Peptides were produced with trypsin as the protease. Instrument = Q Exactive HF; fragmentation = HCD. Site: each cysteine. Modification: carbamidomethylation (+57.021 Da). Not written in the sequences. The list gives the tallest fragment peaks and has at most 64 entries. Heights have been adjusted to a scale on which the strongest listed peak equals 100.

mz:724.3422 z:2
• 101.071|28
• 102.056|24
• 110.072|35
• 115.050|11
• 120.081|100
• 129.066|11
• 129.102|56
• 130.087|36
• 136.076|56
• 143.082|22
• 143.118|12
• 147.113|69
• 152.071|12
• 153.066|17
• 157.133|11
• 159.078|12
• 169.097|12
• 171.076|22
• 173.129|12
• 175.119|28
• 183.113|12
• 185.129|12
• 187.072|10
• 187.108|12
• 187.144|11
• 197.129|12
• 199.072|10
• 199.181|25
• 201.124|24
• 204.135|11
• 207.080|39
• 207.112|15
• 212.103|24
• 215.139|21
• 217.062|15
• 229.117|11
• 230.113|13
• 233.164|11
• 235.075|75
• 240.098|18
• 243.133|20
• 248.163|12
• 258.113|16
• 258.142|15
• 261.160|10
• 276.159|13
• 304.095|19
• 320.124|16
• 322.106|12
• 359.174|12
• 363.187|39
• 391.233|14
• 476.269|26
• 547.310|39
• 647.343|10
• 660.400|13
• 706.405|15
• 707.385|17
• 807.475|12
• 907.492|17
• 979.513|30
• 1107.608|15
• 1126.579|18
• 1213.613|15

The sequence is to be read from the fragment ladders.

The neutral mass of the precursor (m/z 724.3422, 2+) is 1446.670 Da.

The y series goes from the C-terminus, and its starting value is water plus a proton (19.018):
y1 147.113: +128.095 = K
y2 276.159: +129.046 = E
y3 363.187: +87.028 = S
y4 476.269: +113.082 = L/I
y5 547.310: +71.041 = A
y6 660.400: +113.090 = L/I
y 979.513: +319.113 = an open gap
y 1126.579: +147.066 = F
y 1213.613: +87.034 = S
Gap from the last y ion to MH+: 234.06 = a gap that fits M(+15.99) + S (order open)

The b series goes from the N-terminus, and its starting value is a proton (1.007):
b2 235.075: +234.068 = a gap that fits M(+15.99) + S (order open)
b3 322.106: +87.031 = S

Sequence with mass gaps: (234.068 Da)SF(319.113 Da)LALSEK. Leu and Ile weigh the same, so both are written L.

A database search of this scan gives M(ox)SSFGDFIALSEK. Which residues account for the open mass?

Gap 234.068 -> M(ox)S (234.067)
Gap 319.113 -> GDF (319.117)
Total: 1446.670 Da calculated, 1446.670 Da from the precursor.

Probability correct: 0.99
Ions assigned:
120.081,imm F
235.075,b(2)
147.113,y(1)
129.102,y(1)-H2O
363.187,y(3)
547.310,y(5)
207.080,a(2)
130.087,y(1)-NH3
979.513,y(9)
476.269,y(4)
201.124,int. LS
102.056,imm E
171.076,b(2)-CH4SO
304.095,b(3)-H2O
1126.579,y(10)
320.124,int. FGD
1213.613,y(11)
258.142,y(2)-H2O
217.062,b(2)-H2O
276.159,y(2)
660.400,y(6)
183.113,int. LS-H2O
185.129,int. IA
173.129,int. LS-CO
322.106,b(3)
233.164,int. FI-CO
157.133,int. IA-CO
261.160,int. FI